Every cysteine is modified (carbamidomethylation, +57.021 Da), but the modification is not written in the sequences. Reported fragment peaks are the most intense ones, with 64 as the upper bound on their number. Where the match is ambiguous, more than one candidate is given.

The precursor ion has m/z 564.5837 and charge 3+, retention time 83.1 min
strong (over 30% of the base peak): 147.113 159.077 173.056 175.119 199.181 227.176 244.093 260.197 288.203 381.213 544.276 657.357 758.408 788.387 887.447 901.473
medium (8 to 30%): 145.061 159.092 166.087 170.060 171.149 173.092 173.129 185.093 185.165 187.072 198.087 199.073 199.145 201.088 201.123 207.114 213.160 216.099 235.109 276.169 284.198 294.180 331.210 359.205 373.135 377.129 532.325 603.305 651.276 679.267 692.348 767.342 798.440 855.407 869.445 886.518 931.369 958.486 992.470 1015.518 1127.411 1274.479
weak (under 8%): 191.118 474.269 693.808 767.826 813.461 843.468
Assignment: SAFSCFHYSTEDIK, probability 0.99
Modified residues: only the fixed ones
Formula: C75H106N18O25S
Error: -0.3 ppm
Cleavages seen: 7 of 13
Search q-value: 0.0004
Precursor neutral mass: 1690.729 Da
Order not fixed by the main ion series: S1-A2, S4-F6, S9-D12
Assigned peaks: 147.113: y1; 260.197: y2; 159.077: b2; 855.407: y7; 992.470: y8; 692.348: y6; 767.342: y12^2; 693.808: y11^2

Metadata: organism=Rattus norvegicus. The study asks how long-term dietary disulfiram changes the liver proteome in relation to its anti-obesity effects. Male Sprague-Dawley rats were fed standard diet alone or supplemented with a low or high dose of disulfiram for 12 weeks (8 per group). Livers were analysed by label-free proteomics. The sample: strain: Sprague-Dawley; material: liver; treatment: none (standard diet alone); dose: 0 mg/kg body weight; medium: standard diet; time: 12 weeks. Protein digestion was performed with trypsin. The measurements used Q Exactive as the mass spectrometer and HCD for fragmentation.